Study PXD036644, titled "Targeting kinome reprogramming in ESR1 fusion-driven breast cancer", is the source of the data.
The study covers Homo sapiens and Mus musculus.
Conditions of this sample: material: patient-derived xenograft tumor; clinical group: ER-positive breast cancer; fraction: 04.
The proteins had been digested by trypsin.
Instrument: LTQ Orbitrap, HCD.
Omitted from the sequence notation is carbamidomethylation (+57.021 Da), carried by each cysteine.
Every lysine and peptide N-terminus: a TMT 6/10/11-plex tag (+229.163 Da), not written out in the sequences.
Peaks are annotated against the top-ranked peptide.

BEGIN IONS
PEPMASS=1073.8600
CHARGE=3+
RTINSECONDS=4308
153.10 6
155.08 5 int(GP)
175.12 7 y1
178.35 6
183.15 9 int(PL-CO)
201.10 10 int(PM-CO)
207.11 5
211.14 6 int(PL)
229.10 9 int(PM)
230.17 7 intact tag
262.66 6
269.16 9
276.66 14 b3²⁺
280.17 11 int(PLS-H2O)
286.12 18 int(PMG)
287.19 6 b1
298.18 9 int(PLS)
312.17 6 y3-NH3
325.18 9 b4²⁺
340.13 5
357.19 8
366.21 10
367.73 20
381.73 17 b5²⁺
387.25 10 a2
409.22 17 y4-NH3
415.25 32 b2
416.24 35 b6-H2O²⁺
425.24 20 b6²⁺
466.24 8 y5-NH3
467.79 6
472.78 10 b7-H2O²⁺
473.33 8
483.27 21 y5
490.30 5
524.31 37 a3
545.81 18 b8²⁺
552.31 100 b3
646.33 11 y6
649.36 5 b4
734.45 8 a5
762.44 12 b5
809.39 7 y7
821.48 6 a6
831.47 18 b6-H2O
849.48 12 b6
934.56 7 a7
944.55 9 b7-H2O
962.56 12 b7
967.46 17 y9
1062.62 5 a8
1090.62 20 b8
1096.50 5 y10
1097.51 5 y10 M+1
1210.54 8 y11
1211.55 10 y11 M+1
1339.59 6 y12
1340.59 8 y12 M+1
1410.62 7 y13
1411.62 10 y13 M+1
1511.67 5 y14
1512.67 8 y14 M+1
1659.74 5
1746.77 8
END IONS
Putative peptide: GQHPLSIQPMGVSFTAENEGTYYGPPGR [confident]
Error: -2.4 ppm
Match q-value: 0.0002
Source protein: Ceruloplasmin (Cp, Q61147)
Position in protein: 468-495
Stretches of unproven order: P9-F14, G20-T21, G24-G27